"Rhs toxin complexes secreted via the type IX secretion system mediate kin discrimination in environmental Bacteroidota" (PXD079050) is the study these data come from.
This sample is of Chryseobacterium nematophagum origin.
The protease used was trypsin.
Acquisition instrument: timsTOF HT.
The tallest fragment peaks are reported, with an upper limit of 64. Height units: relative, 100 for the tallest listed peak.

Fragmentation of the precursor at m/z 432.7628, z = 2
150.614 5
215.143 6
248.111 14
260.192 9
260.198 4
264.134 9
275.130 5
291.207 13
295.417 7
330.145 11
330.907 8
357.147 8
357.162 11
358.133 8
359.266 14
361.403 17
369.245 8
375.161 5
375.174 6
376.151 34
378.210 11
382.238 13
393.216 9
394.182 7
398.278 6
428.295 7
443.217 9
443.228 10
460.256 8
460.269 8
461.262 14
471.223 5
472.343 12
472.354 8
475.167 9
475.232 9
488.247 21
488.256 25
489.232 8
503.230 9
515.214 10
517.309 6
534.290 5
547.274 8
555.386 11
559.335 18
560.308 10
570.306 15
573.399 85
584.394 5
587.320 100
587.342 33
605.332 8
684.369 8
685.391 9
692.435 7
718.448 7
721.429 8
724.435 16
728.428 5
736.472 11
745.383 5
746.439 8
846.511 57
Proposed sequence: QYTLVLK [confident, 99%]
Modified residues: none; Monoisotopic mass: 863.5117 Da; Share of listed intensity explained: 38%; Bond coverage: 5 of 6; Taxon: Chryseobacterium nematophagum; Residues the ladder does not order: L6-K7
Annotation: 260.198 (y2), 264.134 (a2), 359.266 (y3), 375.174 (b3-H2O), 376.151 (b3-NH3), 472.354 (y4), 488.247 (b4-H2O), 489.232 (b4-NH3), 555.386 (y5-H2O), 573.399 (y5), 587.320 (b5-H2O), 605.332 (b5), 718.448 (y6-H2O), 736.472 (y6)